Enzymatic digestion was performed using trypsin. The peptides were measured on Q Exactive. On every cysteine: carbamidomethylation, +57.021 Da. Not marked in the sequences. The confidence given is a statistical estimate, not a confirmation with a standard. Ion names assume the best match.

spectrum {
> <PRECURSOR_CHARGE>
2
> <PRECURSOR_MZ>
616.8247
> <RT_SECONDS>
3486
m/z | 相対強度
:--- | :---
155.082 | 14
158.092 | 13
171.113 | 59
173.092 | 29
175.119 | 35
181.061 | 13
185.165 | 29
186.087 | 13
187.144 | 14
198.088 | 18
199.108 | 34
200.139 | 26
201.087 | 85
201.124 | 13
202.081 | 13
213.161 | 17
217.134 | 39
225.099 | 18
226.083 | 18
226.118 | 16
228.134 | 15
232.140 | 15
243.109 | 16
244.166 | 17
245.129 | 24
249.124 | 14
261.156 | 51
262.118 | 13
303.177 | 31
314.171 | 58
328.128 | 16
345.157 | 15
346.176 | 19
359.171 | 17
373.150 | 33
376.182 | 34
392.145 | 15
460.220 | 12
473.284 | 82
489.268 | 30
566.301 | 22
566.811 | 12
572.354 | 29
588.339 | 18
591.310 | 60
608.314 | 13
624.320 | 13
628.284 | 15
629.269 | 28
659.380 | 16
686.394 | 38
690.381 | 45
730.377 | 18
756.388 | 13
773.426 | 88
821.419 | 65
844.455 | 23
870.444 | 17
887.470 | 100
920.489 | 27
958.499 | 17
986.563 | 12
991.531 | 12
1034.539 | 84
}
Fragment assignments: 887.470 y9 | 773.426 y8 | 1034.539 y10 | 473.284 y5 | 171.113 a2 | 686.394 y7 | 175.119 y1 | 199.108 b2 | 303.177 y3 | 572.354 y6 | 566.301 y11^2 | 346.176 b3 | 359.171 int PFN | 870.444 y9-17 | 232.140 y2 | 608.314 precursor-17^2 | 158.092 y1-17 | 460.220 b4
Peptide matches: {"TPFNSNVGIAGR": "99%"}
Precursor mass error: +3.2 ppm | Share of listed intensity explained: 39% | Precursor neutral mass: 1231.635 Da | Peptide ends: one end was not made by the enzyme | Order not shown by the fragments: G8-I9